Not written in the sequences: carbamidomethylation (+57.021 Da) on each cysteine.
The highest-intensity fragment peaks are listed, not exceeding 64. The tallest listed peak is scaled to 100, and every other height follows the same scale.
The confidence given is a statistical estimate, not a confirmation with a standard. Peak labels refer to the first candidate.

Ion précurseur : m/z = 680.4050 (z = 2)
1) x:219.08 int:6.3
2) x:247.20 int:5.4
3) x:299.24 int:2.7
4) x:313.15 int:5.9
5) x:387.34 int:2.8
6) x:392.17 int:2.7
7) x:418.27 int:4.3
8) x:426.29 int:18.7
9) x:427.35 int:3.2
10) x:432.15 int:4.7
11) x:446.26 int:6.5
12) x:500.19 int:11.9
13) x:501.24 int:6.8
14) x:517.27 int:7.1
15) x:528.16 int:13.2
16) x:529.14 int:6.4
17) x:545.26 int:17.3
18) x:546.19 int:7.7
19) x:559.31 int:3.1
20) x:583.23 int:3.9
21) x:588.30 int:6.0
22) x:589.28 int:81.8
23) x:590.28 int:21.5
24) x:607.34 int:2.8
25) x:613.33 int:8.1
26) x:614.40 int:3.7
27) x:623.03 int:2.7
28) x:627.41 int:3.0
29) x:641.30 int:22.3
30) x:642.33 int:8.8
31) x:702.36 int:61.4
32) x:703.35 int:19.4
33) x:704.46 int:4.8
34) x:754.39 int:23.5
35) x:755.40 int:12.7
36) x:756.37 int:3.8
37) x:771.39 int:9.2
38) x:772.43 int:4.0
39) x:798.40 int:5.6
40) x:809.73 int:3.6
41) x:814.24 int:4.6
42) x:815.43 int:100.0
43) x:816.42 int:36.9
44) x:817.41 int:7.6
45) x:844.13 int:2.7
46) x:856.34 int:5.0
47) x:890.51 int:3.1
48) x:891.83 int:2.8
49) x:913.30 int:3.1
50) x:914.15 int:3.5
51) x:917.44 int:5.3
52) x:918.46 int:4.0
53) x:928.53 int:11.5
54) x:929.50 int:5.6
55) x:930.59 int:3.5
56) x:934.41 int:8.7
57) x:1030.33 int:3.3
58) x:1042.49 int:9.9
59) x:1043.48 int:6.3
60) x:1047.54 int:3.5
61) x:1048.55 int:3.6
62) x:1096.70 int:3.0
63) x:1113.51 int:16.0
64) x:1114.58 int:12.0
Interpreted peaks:
| m/z | ion |
|---|---|
| 313.15 | y2+ +QR[Label:13C(6)15N(4)] |
| 426.29 | y3+ +I |
| 589.28 | y4+ +Y |
| 702.36 | y5+ +L |
| 815.43 | y6+ +L |
| 928.53 | y7+ +I |
| 1042.49 | y8+ +N |
| 1113.51 | y9+ +A |
| 247.20 | b2+ +VF |
| 432.15 | b4+ +AN |
| 545.26 | b5+ +I |
| 771.39 | b7+ +LL |
| 934.41 | b8+ +Y |
| 1047.54 | b9+ +I |
| 798.40 | y6-NH3+ |
| 528.16 | b5-NH3+ |
| 641.30 | b6-NH3+ |
| 754.39 | b7-NH3+ |
| 917.44 | b8-NH3+ |
| 219.08 | a2+ |
| 517.27 | a5+ |
| 427.35 | y3+ iso1 |
| 546.19 | b5+ iso1 |
| 590.28 | y4+ iso1 |
| 642.33 | b6-NH3+ iso1 |
| 703.35 | y5+ iso1 |
| 755.40 | b7-NH3+ iso1 |
| 772.43 | b7+ iso1 |
| 816.42 | y6+ iso1 |
| 918.46 | b8-NH3+ iso1 |
| 929.50 | y7+ iso1 |
| 1043.48 | y8+ iso1 |
| 1114.58 | y9+ iso1 |
Candidates, best first:
1. VFANILLYIQR[Label:13C(6)15N(4)] - 99%
Elemental formula: C59[13C]6H104N12[15N]4O15 | Calculated monoisotopic mass: 1358.7950 Da | Error: +0.3 ppm | Share of listed intensity explained: 81% | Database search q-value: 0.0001 | Protein match: Eukaryotic translation initiation factor 3 subunit L (EIF3L, Q9Y262) | Position in protein: 335-345 | Measured neutral mass: 1358.795 Da | Order not shown by the fragments: V1-F2, Q10-R11

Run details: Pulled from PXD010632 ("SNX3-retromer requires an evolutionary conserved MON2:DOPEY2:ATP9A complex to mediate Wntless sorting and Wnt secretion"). Sample from Homo sapiens. The enzyme used for digestion was trypsin. The spectra come from LTQ Orbitrap Velos, and fragmentation was by CID. Expect fragment mass errors of up to 0.5 m/z.